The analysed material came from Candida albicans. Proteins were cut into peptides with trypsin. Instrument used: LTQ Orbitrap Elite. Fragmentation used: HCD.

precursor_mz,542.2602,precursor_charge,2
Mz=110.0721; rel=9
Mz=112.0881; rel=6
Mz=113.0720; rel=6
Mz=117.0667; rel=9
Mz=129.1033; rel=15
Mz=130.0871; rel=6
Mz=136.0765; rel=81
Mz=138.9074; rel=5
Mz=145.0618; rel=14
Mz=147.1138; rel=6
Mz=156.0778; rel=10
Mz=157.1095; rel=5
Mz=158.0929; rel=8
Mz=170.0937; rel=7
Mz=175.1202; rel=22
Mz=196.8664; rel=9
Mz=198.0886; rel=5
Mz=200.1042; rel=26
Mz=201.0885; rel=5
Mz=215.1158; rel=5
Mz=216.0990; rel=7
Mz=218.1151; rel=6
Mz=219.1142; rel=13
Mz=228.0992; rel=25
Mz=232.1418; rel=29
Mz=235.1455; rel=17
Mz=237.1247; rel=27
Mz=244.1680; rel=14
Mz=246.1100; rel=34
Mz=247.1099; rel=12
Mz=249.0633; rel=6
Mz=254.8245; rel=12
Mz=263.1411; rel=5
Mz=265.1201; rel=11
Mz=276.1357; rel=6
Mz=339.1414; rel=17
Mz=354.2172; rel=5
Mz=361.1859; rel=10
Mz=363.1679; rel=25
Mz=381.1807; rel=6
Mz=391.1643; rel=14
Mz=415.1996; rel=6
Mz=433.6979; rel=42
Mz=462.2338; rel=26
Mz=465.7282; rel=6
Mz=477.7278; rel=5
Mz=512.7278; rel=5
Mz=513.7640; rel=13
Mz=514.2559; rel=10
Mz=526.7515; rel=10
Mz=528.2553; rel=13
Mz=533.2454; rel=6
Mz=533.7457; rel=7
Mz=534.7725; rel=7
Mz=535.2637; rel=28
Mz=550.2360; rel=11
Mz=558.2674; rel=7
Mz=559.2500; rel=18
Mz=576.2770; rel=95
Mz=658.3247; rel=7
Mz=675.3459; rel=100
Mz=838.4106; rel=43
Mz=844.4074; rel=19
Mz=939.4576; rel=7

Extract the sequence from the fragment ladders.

Precursor m/z = 542.2602, charge = 2+, neutral mass = 1082.506 Da.

y series, C-terminal end first, starting from the mass of water plus a proton (19.018):
y1 175.1202: +156.1024 = R
y2 232.1418: +57.0216 = G
y3 361.1859: +129.0441 = E
y4 462.2338: +101.0479 = T
y5 576.2770: +114.0432 = N
y6 675.3459: +99.0689 = V
y7 838.4106: +163.0647 = Y
y8 939.4576: +101.0470 = T
Delta (MH+ - last y): 144.06 = a gap that may be G + S (this step gives no order)

The b ions, taken from the N-terminus, build up from a proton (1.007):
b2 145.0618: +144.0545 = a gap that may be G + S (this step gives no order)
b3 246.1100: +101.0482 = T

Reading, N- to C-terminus: [144.0545]TYVNTEGR (unresolved stretches are given as masses).

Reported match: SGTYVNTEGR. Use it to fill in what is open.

144.0545 = SG (calculated 144.053)
The whole peptide comes to 1082.499 Da, against 1082.506 measured.

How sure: high
Marked peaks:
* 175.1202 = y1
* 232.1418 = y2
* 361.1859 = y3
* 462.2338 = y4
* 576.2770 = y5
* 675.3459 = y6
* 838.4106 = y7
* 939.4576 = y8
* 145.0618 = b2
* 246.1100 = b3
* 157.1095 = y1-H2O
* 158.0929 = y1-NH3
* 215.1158 = y2-NH3
* 558.2674 = y5-H2O
* 559.2500 = y5-NH3
* 658.3247 = y6-NH3
* 228.0992 = b3-H2O
* 391.1643 = b4-H2O
* 117.0667 = a2
* 218.1151 = a3
* 533.7457 = precursor-NH3++
* 198.0886 = internal NT-H2O
* 216.0990 = internal NT
* 235.1455 = internal YV-CO
* 237.1247 = internal TY-CO
* 247.1099 = internal TY-H2O
* 263.1411 = internal YV
* 265.1201 = internal TY
* 112.0881 = Imm-R-NH3
* 136.0765 = Imm-Y